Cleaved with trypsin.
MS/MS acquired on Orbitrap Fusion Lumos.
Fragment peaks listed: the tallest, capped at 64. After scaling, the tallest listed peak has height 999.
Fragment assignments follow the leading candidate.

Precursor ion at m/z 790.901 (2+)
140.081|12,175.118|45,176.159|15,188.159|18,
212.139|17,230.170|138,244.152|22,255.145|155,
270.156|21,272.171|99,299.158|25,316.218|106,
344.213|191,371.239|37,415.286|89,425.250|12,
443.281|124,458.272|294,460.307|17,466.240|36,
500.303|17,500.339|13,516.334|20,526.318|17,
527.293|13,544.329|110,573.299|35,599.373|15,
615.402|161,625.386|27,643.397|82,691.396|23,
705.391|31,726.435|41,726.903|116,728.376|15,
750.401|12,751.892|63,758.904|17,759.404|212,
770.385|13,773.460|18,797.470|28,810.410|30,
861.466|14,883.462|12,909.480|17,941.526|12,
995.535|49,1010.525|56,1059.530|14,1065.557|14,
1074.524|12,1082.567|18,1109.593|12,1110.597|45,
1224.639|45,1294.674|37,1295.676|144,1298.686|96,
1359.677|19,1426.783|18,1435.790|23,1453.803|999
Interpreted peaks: 175.118 [y1 +R], 272.171 [y2 +P], 371.239 [y3 +V], 458.272 [y4 +S], 573.299 [y5 +D], 344.213 [b1 +[+229.1629]-N], 443.281 [b2 +V], 544.329 [b3 +T], 643.397 [b4 +V], 861.466 [b6 +M[+15.9949]A], 255.145 [y2-NH3], 1074.524 [y10-CH4SO], 526.318 [b3-H2O], 625.386 [b4-H2O], 726.435 [b5-CH4SO], 797.470 [b6-CH4SO], 1059.530 [b8-CH4SO], 316.218 [a1], 415.286 [a2], 516.334 [a3], 615.402 [a4], 758.904 [precursor-CH4SO^2], 230.170 [intact tag]
Rank 1: [+229.1629]-NVTVM[+15.9949]AM[+15.9949]DSVPR - 99%
PTMs: a TMT 6/10/11-plex tag on the N-terminus, oxidation on M5 and oxidation on M7; Elemental formula: C62[13C]4H114N17[15N]O22S2; Monoisotopic mass: 1579.7901 Da; Explained intensity: 44%; Bonds covered: 10 of 11; Observed mass: 1579.787 Da